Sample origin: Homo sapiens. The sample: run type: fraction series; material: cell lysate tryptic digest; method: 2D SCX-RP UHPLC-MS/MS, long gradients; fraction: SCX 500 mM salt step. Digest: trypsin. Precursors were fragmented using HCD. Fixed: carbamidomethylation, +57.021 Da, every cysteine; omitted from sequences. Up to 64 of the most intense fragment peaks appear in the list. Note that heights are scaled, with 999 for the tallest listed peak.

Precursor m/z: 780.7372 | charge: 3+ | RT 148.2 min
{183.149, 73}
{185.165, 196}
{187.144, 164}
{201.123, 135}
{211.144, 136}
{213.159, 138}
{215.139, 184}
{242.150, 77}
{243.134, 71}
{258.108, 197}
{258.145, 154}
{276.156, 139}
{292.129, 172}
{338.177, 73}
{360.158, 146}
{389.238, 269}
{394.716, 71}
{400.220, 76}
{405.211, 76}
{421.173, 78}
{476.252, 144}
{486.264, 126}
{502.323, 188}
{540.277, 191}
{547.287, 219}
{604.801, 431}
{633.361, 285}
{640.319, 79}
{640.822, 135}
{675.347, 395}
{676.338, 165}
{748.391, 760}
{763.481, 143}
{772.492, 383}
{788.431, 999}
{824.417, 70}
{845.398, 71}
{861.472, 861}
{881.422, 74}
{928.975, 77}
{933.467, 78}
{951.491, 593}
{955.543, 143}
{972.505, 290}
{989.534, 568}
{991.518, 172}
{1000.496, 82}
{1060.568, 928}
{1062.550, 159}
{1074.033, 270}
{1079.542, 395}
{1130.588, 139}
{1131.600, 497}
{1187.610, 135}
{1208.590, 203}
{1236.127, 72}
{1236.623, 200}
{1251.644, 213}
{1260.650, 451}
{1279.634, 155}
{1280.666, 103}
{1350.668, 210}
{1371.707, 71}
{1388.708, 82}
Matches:
- KAEAFQLYQEAAQLDMLLEK picked at isotope +1 (90%)
Chemical formula: C105H167N25O33S
Matched intensity: 77%
Taxon: Homo sapiens
Observed mass: 2339.190 Da (M+1 peak)
Labelled peaks: 276.156 y(2) | 389.238 y(3) | 502.323 y(4) | 633.361 y(5) | 748.391 y(6) | 861.472 y(7) | 989.534 y(8) | 1060.568 y(9) | 1131.600 y(10) | 1260.650 y(11) | 1388.708 y(12) | 400.220 b(4) | 547.287 b(5) | 675.347 b(6) | 338.177 b(6)²⁺ | 788.431 b(7) | 394.716 b(7)²⁺ | 951.491 b(8) | 476.252 b(8)²⁺ | 1079.542 b(9) | 540.277 b(9)²⁺ | 1208.590 b(10) | 604.801 b(10)²⁺ | 1279.634 b(11) | 640.319 b(11)²⁺ | 1350.668 b(12) | 258.145 y(2)-H2O | 972.505 y(8)-NH3 | 486.264 y(8)-H2O²⁺ | 824.417 y(14)-NH3²⁺ | 845.398 b(15)-NH3²⁺ | 1251.644 a(11) | 215.139 internal-LE-CO | 242.150 internal-QL | 243.134 internal-LE | 258.108 internal-QE | 292.129 internal-YQ | 360.158 internal-LDM | 405.211 internal-QLY | 421.173 internal-YQE | 640.822 b(11)²⁺ 13C